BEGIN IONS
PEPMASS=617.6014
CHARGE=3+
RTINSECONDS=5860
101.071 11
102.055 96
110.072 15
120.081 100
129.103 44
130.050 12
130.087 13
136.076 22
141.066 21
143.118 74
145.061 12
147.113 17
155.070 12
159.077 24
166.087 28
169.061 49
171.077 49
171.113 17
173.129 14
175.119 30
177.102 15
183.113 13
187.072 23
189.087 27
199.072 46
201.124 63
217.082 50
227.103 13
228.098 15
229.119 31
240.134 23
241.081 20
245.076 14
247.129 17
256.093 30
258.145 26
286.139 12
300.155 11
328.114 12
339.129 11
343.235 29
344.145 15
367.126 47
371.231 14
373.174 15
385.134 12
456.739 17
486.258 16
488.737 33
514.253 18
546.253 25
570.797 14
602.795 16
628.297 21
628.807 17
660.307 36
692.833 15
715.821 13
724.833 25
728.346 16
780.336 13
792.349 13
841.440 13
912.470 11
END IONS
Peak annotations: 175.119 = y1, 792.349 = y5, 488.737 = y7++, 546.253 = y8++, 602.795 = y9++, 660.307 = y10++, 724.833 = y11++, 187.072 = b2, 728.346 = y5-CH4SO, 912.470 = y7-CH4SO, 456.739 = y7-CH4SO++, 514.253 = y8-CH4SO++, 570.797 = y9-CH4SO++, 692.833 = y11-CH4SO++, 715.821 = y11-H2O++, 780.336 = y12-H2O++, 169.061 = b2-H2O, 256.093 = b3-H2O, 385.134 = b4-H2O, 102.055 = a1, 159.077 = a2, 300.155 = internal-LDA, 344.145 = internal-DLD, 110.072 = immonium H, 120.081 = immonium F
Peptide call: EGSEEDLDALEH(+57.02)M(+15.99)FR
Match confidence: low, 60%
Close rivals: EGSEEDLDALE(+57.02)HM(+15.99)FR (very low, 15%)
The fragments leave the site open.
Observed mass: 1849.782 Da

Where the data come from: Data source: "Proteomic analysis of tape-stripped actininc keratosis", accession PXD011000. The biological material was derived from Homo sapiens. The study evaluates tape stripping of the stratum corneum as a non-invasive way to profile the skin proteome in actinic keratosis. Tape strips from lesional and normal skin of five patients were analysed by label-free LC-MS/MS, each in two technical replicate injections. The digestion used trypsin. Fragment spectra were generated by HCD and measured on Q Exactive.